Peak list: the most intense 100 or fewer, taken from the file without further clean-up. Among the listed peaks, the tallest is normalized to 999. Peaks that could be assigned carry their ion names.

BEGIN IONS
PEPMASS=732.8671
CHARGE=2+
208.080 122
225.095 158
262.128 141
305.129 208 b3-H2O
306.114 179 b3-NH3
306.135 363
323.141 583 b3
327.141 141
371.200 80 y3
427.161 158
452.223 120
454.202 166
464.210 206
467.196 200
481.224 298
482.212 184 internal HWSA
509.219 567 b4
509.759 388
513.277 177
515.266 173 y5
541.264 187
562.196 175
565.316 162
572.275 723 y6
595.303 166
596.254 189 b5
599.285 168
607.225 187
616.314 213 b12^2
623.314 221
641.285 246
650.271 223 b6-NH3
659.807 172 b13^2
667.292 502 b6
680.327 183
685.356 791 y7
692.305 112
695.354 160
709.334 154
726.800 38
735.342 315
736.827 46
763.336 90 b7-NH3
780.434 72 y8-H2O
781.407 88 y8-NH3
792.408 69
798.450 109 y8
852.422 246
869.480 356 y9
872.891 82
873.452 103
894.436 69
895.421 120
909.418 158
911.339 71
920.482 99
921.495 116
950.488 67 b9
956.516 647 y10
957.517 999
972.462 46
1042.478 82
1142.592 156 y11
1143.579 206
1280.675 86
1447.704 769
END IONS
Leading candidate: ANHWSAIIGGSHSK
Match probability: 99%
Precursor mass error: -5.0 ppm
Observed mass: 1463.720 Da
Order taken from the database: A1-H3, G10-S11

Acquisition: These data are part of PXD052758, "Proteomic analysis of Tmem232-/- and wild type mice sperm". Sample source (organism): Mus musculus. The protein sample was treated with trypsin for digestion. Instrument = timsTOF Pro. Charge deconvolution was applied to those fragments whose charge was readable.